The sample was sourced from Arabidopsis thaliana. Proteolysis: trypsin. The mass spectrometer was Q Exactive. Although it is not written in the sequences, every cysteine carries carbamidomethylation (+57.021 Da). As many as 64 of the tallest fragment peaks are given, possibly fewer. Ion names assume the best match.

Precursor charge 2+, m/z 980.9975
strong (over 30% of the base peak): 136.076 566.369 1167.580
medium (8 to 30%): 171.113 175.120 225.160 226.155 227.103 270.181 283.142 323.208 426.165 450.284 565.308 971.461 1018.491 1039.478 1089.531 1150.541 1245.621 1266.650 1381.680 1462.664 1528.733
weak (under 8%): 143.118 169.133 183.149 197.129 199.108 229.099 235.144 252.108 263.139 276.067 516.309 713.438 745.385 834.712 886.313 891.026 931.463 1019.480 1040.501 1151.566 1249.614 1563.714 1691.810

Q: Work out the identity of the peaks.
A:
ion	m/z
y3	450.284
y4	565.308
y7	971.461
y9	1167.580
y10	1266.650
y11	1381.680
y12	1528.733
y13	1691.810
b2	171.113
b3	270.181
y10-NH3	1249.614
a2	143.118
int VP-CO	169.133
int VP	197.129
int VY-CO	235.144
int VY	263.139
int YFD	426.165
immonium Y	136.076

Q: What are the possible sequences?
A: GLVYFDVPVYQDDRFK (prob. 99%)